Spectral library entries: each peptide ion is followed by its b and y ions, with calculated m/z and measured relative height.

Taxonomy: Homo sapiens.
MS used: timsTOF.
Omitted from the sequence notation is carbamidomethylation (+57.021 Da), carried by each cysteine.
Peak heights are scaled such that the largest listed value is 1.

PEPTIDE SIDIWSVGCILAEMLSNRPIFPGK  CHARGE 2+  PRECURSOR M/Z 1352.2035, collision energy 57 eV
peak 301.187 1.00 [y(3)]
peak 1015.568 0.67 [y(9)]
peak 1018.466 0.52 [b(9)]
peak 1244.634 0.57 [b(11)]
peak 1259.693 0.52 [y(11)]

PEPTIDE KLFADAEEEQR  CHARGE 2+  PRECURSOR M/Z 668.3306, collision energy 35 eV
peak 242.186 0.50 [b(2)]
peak 303.178 0.50 [y(2)]
peak 389.255 0.45 [b(3)]
peak 460.292 0.70 [b(4)]
peak 561.263 0.73 [y(4)]
peak 575.319 0.42 [b(5)]
peak 646.356 0.69 [b(6)]
peak 690.305 0.64 [y(5)]
peak 761.342 0.33 [y(6)]
peak 876.369 1.00 [y(7)]
peak 904.441 0.43 [b(8)]
peak 947.406 0.34 [y(8)]
peak 1033.484 0.52 [b(9)]
peak 1094.475 0.50 [y(9)]
peak 1161.542 0.42 [b(10)]
peak 1207.559 0.43 [y(10)]

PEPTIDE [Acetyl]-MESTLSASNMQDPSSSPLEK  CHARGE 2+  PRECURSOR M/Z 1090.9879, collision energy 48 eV
peak 389.239 0.50 [y(3)]
peak 390.133 0.22 [b(3)]
peak 486.292 0.35 [y(4)]
peak 573.324 1.00 [y(5)]
peak 604.265 0.56 [b(5)]
peak 660.356 0.35 [y(6)]
peak 691.297 0.23 [b(6)]
peak 844.441 0.35 [y(8)]
peak 849.366 0.45 [b(8)]
peak 959.468 0.65 [y(9)]
peak 1094.449 0.50 [b(10)]
peak 1218.567 0.27 [y(11)]
peak 1332.610 0.39 [y(12)]
peak 1419.642 0.17 [y(13)]

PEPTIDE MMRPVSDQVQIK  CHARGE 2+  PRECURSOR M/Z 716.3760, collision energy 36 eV
peak 260.197 0.53 [y(2)]
peak 263.088 0.76 [b(2)]
peak 388.255 0.75 [y(3)]
peak 419.189 0.43 [b(3)]
peak 487.324 0.45 [y(4)]
peak 516.242 0.43 [b(4)]
peak 615.382 0.28 [y(5)]
peak 817.370 1.00 [b(7)]
peak 945.428 0.28 [b(8)]
peak 1013.563 0.29 [y(9)]
peak 1044.496 0.36 [b(9)]
peak 1169.664 0.46 [y(10)]
peak 1172.555 0.34 [b(10)]
peak 1285.639 0.49 [b(11)]

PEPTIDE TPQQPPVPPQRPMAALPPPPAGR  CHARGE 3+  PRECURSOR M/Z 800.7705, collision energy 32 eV
peak 297.672 0.34 [y(6)²⁺]
peak 346.198 0.65 [y(7)²⁺]
peak 455.225 0.32 [b(4)]
peak 552.278 0.33 [b(5)]
peak 594.336 0.43 [y(6)]
peak 613.836 0.57 [b(11)²⁺]
peak 665.874 1.00 [y(13)²⁺]
peak 691.389 0.78 [y(7)]
peak 748.399 0.52 [b(7)]
peak 826.956 0.55 [y(16)²⁺]
peak 845.452 0.25 [b(8)]
peak 855.461 0.60 [b(16)²⁺]
peak 875.510 0.24 [y(9)]
peak 925.017 0.36 [y(18)²⁺]
peak 973.543 0.43 [y(19)²⁺]
peak 1037.573 0.47 [y(20)²⁺]
peak 1070.563 0.14 [b(10)]
peak 1174.640 0.28 [y(12)]

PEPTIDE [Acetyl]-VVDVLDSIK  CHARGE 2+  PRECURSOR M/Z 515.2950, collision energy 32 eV
peak 241.155 0.23 [b(2)]
peak 260.197 0.25 [y(2)]
peak 347.229 0.38 [y(3)]
peak 356.182 0.41 [b(3)]
peak 455.250 0.12 [b(4)]
peak 462.256 0.26 [y(4)]
peak 568.334 0.16 [b(5)]
peak 575.340 0.47 [y(5)]
peak 674.408 0.32 [y(6)]
peak 683.361 0.20 [b(6)]
peak 789.435 1.00 [y(7)]
peak 888.504 0.33 [y(8)]